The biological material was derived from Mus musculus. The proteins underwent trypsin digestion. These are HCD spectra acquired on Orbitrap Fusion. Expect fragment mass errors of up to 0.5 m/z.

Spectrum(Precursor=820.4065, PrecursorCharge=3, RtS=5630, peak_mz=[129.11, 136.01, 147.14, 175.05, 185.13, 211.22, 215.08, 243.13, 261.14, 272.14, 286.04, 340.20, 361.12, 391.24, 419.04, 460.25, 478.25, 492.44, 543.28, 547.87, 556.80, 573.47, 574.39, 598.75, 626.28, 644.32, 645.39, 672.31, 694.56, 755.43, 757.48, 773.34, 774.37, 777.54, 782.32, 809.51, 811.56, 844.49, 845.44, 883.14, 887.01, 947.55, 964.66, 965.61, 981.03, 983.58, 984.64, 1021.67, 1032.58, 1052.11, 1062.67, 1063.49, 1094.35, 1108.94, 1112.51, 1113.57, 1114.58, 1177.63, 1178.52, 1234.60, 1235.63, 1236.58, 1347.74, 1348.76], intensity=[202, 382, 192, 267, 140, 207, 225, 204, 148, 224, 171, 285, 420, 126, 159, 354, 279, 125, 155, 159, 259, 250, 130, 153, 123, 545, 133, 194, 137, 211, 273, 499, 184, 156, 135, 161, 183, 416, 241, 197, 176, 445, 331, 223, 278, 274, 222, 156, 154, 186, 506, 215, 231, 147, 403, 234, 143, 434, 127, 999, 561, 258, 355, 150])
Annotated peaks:
ion	m/z
y_1	175.05
y_2	361.12
y_3	460.25
y_4	573.47
y_5	644.32
y_6	757.48
y_7	844.49
y_8	947.55
y_9	1062.67
y_10	1177.63
y_11	1234.60
y_12	1347.74
y_20^2	1108.94
b_2	243.13
b_5	543.28
b_5^2	272.14
b_6	672.31
b_7	773.34
b_9	983.58
b_9^2	492.44
b_10	1112.51
b_10^2	556.80
b_3-H2O	340.20
b_7-H2O	755.43
a_2	215.08
y_5 13C	645.39
b_7 13C	774.37
y_7 13C	845.44
y_9 13C	1063.49
b_10 13C	1113.57
y_10 13C	1178.52
y_11 13C	1235.63
y_12 13C	1348.76
Leading candidate: LEDKGETPLELGDDCSLALVWR
Posterior probability: 99%
Modifications: none; Elemental formula: C107H171N27O37S; Monoisotopic mass: 2458.2050 Da; Matched intensity: 64%; Backbone bonds with an ion: 17 of 21; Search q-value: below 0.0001; Order not shown by the fragments: L1-E2, D3-G5, P8-L9